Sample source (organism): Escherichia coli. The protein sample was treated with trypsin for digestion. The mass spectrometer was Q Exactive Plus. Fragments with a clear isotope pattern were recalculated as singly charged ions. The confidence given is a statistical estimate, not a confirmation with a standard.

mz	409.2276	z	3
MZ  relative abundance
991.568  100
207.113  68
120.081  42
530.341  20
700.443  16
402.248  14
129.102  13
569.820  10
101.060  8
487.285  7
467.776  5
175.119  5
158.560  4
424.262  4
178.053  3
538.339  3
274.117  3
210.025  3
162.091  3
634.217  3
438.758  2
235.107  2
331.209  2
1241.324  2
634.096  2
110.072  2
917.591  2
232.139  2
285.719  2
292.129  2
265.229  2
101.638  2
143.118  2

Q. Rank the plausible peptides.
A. SFGSFGLKAVGR 99%

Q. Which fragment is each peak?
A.
mz,ion
120.081,imm. F
175.119,y1
207.113,a2
232.139,y2
235.107,b2
274.117,b3-18
292.129,b3
331.209,y3
402.248,y4
424.262,y8^2+
467.776,y9^2+
487.285,y10-18^2+
530.341,y5
569.820,y11^2+
700.443,y7
991.568,y10

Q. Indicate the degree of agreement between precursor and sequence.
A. That is an error of -0.4 ppm, since the calculated m/z is 409.2278.

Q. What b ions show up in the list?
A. b2 and b3.

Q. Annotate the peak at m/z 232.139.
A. The signal at m/z 232.139 is annotated y2: the last 2 residues (GR), charge 1+.

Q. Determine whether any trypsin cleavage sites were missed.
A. Uncut after K8; total 1.